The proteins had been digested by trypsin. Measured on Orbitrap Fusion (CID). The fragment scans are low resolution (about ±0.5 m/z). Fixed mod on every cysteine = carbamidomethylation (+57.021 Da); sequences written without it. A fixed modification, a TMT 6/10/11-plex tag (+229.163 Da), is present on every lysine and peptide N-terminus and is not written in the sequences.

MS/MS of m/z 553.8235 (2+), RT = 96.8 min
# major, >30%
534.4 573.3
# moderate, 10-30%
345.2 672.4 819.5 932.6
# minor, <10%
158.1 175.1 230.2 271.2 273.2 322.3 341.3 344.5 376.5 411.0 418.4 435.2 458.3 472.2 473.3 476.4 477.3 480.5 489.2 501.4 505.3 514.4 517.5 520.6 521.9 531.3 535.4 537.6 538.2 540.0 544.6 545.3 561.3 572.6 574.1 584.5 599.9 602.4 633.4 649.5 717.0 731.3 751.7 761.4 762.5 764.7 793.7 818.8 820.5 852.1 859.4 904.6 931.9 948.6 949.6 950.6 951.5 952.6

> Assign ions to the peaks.
175.1: y1 +R
435.2: y3 +FL
534.4: y4 +V
649.5: y5 +D
762.5: y6 +L
345.2: b1 +D
458.3: b2 +L
573.3: b3 +D
672.4: b4 +V
819.5: b5 +F
932.6: b6 +L
158.1: y1-NH3
271.2: y2-NH3
904.6: a6
535.4: y4 iso1
574.1: b3 iso1
820.5: b5 iso1

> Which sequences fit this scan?
DLDVFLR (confidence 0.99)